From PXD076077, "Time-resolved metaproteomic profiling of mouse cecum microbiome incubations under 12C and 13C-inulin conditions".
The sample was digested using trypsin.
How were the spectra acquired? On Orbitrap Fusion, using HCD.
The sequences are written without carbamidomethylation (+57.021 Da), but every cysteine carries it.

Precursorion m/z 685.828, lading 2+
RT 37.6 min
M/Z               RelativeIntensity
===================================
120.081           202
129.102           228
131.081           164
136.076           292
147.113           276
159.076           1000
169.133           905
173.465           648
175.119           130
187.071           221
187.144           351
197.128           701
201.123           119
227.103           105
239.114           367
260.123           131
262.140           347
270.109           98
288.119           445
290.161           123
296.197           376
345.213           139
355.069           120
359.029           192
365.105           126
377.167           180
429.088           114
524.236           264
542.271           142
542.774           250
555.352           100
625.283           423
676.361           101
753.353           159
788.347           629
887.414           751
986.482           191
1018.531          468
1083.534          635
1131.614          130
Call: TGEPVVYTFDDK
Estimated confidence: high
Alternative assignments: -
Calculated mass: 1369.6402 Da | Share of listed intensity explained: 71% | Cleavages seen: 10 of 11 | Residues the ladder does not order: T1-G2
Fragment assignments: 120.081 imm. F, 129.102 y1-H2O, 131.081 a2, 136.076 imm. Y, 147.113 y1, 159.076 b2, 169.133 internal-PV-CO, 187.071 internal-GE, 197.128 internal-PV, 227.103 internal-EP, 260.123 a3, 262.140 y2, 270.109 b3-H2O, 288.119 b3, 296.197 internal-PVV, 377.167 y3, 524.236 y4, 542.271 y9^2, 625.283 y5, 788.347 y6, 887.414 y7, 986.482 y8, 1083.534 y9